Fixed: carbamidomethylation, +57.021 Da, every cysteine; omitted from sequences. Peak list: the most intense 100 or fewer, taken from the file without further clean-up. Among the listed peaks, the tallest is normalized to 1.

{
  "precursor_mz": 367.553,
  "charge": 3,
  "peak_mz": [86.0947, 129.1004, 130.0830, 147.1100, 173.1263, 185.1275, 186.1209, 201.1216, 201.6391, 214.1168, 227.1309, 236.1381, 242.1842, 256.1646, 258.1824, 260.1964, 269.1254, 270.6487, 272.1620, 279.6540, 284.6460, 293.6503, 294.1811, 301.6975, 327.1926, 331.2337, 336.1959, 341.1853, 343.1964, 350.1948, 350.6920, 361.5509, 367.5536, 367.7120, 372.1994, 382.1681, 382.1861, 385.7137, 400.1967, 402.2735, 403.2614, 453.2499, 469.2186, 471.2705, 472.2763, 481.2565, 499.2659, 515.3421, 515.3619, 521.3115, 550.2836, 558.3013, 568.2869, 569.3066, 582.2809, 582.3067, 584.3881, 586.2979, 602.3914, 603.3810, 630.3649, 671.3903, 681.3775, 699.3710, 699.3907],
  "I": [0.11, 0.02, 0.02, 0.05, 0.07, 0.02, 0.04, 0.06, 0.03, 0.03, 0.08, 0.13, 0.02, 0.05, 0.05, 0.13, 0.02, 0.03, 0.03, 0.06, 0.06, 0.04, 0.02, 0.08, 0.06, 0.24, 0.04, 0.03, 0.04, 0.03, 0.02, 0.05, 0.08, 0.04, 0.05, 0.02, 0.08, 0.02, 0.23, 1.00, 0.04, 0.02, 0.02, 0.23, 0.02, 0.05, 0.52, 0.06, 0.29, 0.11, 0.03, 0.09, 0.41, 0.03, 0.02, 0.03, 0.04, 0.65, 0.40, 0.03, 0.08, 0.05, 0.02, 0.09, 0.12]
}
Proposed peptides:
1) ERGGVSLAALK (high, 99%)
Elemental formula: C47H85N15O15; Matched intensity: 80%; Cleavages seen: 7 of 10; Source protein: Histone H1.1 (H1-1, Q02539); Measured neutral mass: 1099.637 Da
Peaks accounted for:
* 86.0947 = immonium L/I
* 147.1100 = y1
* 185.1275 = LA internal
* 201.6391 = y4^2+
* 256.1646 = LAA internal
* 258.1824 = y5^2+
* 260.1964 = y2
* 269.1254 = b2-NH3
* 272.1620 = SLA internal
* 284.6460 = b6-H2O^2+
* 293.6503 = b6^2+
* 301.6975 = y6^2+
* 331.2337 = y3
* 341.1853 = b7-H2O^2+
* 343.1964 = SLAA internal
* 350.1948 = b7^2+
* 361.5509 = p-H2O^3+
* 367.5536 = p^3+
* 372.1994 = a4
* 382.1861 = b4-H2O
* 385.7137 = b8^2+
* 400.1967 = b4
* 402.2735 = y4
* 471.2705 = a5
* 472.2763 = a5 13C
* 481.2565 = b5-H2O
* 499.2659 = b5
* 515.3619 = y5
* 558.3013 = a6
* 568.2869 = b6-H2O
* 584.3881 = y6-H2O
* 586.2979 = b6
* 602.3914 = y6
* 671.3903 = a7
* 681.3775 = b7-H2O
* 699.3710 = b7

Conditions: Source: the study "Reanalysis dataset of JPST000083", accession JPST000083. Taxonomy: Homo sapiens. Sample conditions: strain: 414C2 induced pluripotent stem cell line; material: cells. Digestion enzyme: trypsin. MS/MS acquired on TripleTOF 5600.